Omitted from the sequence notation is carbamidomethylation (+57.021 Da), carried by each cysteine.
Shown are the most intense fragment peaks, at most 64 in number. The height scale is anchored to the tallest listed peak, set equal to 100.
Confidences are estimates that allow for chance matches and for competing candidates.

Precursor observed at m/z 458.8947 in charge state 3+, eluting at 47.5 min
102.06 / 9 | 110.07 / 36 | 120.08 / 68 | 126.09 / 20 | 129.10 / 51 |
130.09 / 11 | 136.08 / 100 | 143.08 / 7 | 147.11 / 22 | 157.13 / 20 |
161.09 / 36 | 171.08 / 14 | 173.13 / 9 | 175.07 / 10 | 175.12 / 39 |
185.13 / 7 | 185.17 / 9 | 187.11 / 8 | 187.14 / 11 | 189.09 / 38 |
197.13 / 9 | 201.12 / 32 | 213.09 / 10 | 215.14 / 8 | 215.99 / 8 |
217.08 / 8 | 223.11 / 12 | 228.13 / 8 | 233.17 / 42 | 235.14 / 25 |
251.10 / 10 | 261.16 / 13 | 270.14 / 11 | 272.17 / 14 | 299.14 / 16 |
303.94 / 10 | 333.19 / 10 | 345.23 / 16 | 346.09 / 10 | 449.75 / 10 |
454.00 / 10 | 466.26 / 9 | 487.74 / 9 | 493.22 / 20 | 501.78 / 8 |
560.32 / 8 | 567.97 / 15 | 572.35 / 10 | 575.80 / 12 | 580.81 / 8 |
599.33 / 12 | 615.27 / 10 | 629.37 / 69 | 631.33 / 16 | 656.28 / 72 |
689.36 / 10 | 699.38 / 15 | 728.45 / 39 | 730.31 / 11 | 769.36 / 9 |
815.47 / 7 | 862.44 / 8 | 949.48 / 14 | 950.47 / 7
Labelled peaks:
136.08 imm Y
129.10 y1-H2O
110.07 imm H
235.14 a2
147.11 y1
699.38 y6
949.48 y8
130.09 y1-NH3
862.44 y7
Rank 1: VYYSYSQISHK
P(correct): 90%
Share of listed intensity explained: 23%
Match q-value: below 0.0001
Protein match: Tuftelin-interacting protein 11 (Tfip11, Q9ERA6)
Location: 279-289
Precursor neutral mass: 1373.662 Da
Order taken from the database: V1-Y3, S6-H10
Probably co-isolated: FLYCSAR, 2+, precursor 458.72. Ions: y1 175.12, b2 261.16, y3 333.19, y4 493.22, y5 656.28, y6 769.36

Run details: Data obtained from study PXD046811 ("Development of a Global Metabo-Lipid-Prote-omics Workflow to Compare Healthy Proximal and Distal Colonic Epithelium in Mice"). Biological source: Mus musculus. Proximal and distal colonic epithelium of healthy wild-type mice were compared using a combined metabolomics, lipidomics and proteomics workflow. Each colon region was sampled from four mice in three biopsies each. The proteomics data are label-free. Experimental condition: genotype: wild type; health: healthy. For digestion, trypsin was used. Instrument and fragmentation method: Q Exactive HF-X, HCD.